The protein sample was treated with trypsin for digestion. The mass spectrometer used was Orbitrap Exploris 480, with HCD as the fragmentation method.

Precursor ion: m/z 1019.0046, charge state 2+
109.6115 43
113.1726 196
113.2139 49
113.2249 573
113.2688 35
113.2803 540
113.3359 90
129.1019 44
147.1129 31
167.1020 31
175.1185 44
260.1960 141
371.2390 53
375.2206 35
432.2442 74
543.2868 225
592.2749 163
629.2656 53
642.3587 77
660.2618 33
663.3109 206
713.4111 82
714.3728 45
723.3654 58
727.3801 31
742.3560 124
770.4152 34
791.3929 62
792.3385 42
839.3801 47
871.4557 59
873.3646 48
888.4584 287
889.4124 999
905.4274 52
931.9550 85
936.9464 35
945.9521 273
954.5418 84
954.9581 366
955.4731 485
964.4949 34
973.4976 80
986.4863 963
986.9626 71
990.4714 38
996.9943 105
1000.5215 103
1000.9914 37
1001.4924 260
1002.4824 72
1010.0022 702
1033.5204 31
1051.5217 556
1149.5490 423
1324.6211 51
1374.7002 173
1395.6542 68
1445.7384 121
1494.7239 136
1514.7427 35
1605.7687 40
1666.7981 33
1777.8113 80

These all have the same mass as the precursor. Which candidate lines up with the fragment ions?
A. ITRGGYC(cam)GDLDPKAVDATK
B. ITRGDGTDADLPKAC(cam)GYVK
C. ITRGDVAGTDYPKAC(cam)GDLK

Option C.

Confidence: high, 99%
Fragment ions: y(1)-H2O (129.1019), y(1) (147.1129), y(2) (260.1960), b(3) (371.2390), y(3) (375.2206), y(4) (432.2442), b(5) (543.2868), y(5) (592.2749), internal PKAC(cam)GD (629.2656), b(6) (642.3587), y(6) (663.3109), b(14)-H2O++ (714.3728), b(14)++ (723.3654), b(8) (770.4152), b(9) (871.4557), y(8) (888.4584), b(17)++ (889.4124), b(18)-H2O++ (936.9464), b(18)++ (945.9521), b(10) (986.4863), parent-H2O++ (1010.0022), y(9)-H2O (1033.5204), y(9) (1051.5217), b(11) (1149.5490), y(12) (1324.6211), b(13) (1374.7002), y(13) (1395.6542), b(14) (1445.7384), y(14) (1494.7239), b(15) (1605.7687), b(17) (1777.8113)